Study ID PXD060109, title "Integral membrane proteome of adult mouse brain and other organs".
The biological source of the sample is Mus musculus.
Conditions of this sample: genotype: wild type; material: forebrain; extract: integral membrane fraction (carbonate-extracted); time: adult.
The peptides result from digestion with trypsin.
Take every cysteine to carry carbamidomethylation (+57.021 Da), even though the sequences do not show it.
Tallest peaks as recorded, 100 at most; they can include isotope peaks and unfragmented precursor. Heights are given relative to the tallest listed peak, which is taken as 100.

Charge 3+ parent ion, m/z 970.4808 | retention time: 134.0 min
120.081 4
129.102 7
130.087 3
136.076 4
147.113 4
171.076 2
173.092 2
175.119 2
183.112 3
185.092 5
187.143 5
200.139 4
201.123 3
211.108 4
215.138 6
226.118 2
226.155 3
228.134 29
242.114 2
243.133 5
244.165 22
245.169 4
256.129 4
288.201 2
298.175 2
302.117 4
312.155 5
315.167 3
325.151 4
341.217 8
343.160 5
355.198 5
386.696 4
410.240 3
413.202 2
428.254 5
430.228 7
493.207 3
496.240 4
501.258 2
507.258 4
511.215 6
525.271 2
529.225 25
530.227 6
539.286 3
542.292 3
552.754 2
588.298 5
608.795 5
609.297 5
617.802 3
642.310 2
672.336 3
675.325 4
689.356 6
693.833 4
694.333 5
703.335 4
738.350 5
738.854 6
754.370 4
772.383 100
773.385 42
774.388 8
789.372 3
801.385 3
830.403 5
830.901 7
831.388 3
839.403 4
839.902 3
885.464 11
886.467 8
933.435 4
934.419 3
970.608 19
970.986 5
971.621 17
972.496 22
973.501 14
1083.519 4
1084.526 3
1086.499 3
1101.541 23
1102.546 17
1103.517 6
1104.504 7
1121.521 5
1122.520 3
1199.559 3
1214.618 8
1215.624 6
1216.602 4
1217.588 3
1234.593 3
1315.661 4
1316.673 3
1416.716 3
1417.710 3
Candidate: LNLSNFEDSTLSTATTLESIPSSAGEPK (prob. 99%)
Modified residues: none | Elemental formula: C124H201N31O49 | Error: +0.6 ppm | Intensity explained: 73% | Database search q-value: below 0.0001 | Source protein: Synaptotagmin-7 (Syt7, A0A498WGM0) | Observed mass: 2908.421 Da | Order not fixed by the main ion series: L1-N2, E7-D8, S9-T10, S12-A14, G25-E26
Marked peaks: {"147.113": "y1", "244.165": "y2", "430.228": "y4", "501.258": "y5", "588.298": "y6", "675.325": "y7", "772.383": "y8", "386.696": "y8++", "885.464": "y9", "972.496": "y10", "1101.541": "y11", "1214.618": "y12", "1315.661": "y13", "1416.716": "y14", "228.134": "b2", "341.217": "b3", "428.254": "b4", "542.292": "b5", "689.356": "b6", "933.435": "b8", "1121.521": "b10", "1234.593": "b11", "129.102": "y1-H2O", "130.087": "y1-NH3", "226.155": "y2-H2O", "355.198": "y3-H2O", "413.202": "y4-NH3", "754.370": "y8-H2O", "1083.519": "y11-H2O", "211.108": "b2-NH3", "410.240": "b4-H2O", "525.271": "b5-NH3", "672.336": "b6-NH3", "801.385": "b7-NH3", "200.139": "a2", "173.092": "internal TA", "183.112": "internal LS-H2O", "185.092": "internal PS", "187.143": "internal TL-CO", "201.123": "internal LS", "215.138": "internal TL", "243.133": "internal LE", "298.175": "internal SIP", "315.167": "internal NLS", "343.160": "internal PSSA", "529.225": "internal PSSAGE", "120.081": "immonium F", "245.169": "y2 isotope", "530.227": "internal PSSAGE isotope", "773.385": "y8 isotope", "774.388": "y8 2nd isotope", "886.467": "y9 isotope", "973.501": "y10 isotope", "1084.526": "y11-H2O isotope", "1102.546": "y11 isotope", "1122.520": "b10 isotope", "1215.624": "y12 isotope", "1316.673": "y13 isotope", "1417.710": "y14 isotope"}